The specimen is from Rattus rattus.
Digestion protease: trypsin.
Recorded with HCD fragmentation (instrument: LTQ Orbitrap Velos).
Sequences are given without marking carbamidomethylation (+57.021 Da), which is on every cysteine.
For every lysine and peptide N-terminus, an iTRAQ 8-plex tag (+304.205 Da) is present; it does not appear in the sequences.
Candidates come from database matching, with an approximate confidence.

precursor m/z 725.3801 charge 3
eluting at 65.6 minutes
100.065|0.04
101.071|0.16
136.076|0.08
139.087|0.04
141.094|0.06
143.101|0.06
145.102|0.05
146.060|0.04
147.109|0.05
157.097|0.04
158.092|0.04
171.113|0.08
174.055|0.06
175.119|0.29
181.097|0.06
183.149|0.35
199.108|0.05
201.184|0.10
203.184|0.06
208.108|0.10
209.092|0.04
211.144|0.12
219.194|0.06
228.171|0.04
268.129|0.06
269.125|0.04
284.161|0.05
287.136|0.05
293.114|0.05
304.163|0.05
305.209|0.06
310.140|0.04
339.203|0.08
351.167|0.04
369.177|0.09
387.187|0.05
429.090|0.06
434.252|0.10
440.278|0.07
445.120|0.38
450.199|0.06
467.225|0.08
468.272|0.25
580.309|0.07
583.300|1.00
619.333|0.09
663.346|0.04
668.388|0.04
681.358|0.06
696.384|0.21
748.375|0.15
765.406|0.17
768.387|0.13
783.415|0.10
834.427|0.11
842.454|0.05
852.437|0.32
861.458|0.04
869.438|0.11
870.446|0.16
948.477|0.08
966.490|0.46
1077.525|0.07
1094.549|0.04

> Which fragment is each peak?
175.119 -> y1; 304.163 -> y2; 467.225 -> y3; 580.309 -> y4; 681.358 -> y5; 768.387 -> y6; 869.438 -> y7; 966.490 -> y8; 1094.549 -> y9; 468.272 -> b1; 583.300 -> b2; 696.384 -> b3; 783.415 -> b4; 870.446 -> b5; 158.092 -> y1-NH3; 287.136 -> y2-NH3; 450.199 -> y3-NH3; 663.346 -> y5-H2O; 948.477 -> y8-H2O; 1077.525 -> y9-NH3; 765.406 -> b4-H2O; 852.437 -> b5-H2O; 440.278 -> a1; 668.388 -> a3; 842.454 -> a5; 171.113 -> int PT-CO; 181.097 -> int PT-H2O; 183.149 -> int PI-CO; 199.108 -> int PT; 211.144 -> int PI; 293.114 -> int YE; 339.203 -> int PIQ; 387.187 -> int PTST; 101.071 -> Q immonium; 136.076 -> Y immonium; 305.209 -> tag ion

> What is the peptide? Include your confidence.
YDLSSPIQPTSTLYER
Confidence in the match: 0.99

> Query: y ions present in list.
y1, y2, y3, y4, y5, y6, y7, y8 and y9.

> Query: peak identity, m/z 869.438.
The signal at m/z 869.438 corresponds to y7, namely the last 7 residues (TSTLYER), charge 1+.

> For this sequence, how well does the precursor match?
The mass error is -1.1 ppm, as the calculated m/z is 725.3809.